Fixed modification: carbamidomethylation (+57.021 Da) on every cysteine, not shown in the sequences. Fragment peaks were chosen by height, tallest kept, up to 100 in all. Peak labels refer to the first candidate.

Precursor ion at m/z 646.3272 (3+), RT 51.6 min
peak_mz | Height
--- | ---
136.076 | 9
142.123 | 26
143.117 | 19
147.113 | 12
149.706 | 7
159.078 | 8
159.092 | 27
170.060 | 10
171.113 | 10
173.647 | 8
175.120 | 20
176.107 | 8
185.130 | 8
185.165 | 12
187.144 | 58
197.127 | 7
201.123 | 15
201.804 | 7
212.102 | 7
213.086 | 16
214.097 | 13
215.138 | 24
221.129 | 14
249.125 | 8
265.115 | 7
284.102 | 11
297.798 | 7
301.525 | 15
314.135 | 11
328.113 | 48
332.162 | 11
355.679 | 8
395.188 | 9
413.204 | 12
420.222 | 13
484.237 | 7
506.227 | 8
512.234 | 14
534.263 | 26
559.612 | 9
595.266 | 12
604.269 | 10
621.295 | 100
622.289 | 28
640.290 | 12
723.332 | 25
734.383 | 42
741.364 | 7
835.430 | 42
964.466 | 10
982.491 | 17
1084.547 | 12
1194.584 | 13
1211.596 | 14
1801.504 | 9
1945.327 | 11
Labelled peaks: 175.12 [y1+ +R] | 420.22 [y4+ +TGS] | 534.26 [y5+ +N] | 621.30 [y6+ +S] | 734.38 [y7+ +I] | 835.43 [y8+ +T] | 982.49 [y9+ +F] | 1211.60 [y12+ +GAT] | 215.14 [b2+ +IT] | 604.27 [y6-NH3+] | 1194.58 [y12-NH3+] | 197.13 [b2-H2O+] | 1084.55 [b11-H2O+] | 187.14 [a2+] | 159.08 [internal TG] | 185.13 [internal LA] | 201.12 [internal IS] | 213.09 [internal PD] | 221.13 [internal TF-CO] | 249.13 [internal TF] | 314.14 [internal TPD] | 328.11 [internal PDD] | 512.23 [internal PDDLA]
Top candidate: ITPDDLAGATFTISNTGSR
Assignment confidence: firm, 99%
Modified residues: none
Elemental formula: C82H133N23O31
Monoisotopic mass: 1935.9538 Da
Backbone bonds with an ion: 9 of 18
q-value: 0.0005
Protein: Dihydrolipoamide acetyltransferase component of pyruvate dehydrogenase complex (sucB, A0ABY6I6W8)
Species: Streptomyces peucetius

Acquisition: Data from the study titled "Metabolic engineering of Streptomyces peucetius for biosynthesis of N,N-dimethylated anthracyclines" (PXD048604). The biological material was derived from Streptomyces peucetius subsp. caesius. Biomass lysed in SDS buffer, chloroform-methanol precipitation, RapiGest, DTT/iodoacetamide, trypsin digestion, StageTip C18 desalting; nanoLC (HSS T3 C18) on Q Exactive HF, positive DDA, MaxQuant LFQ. For digestion, trypsin was used. Fragmentation: HCD; instrument: Q Exactive HF.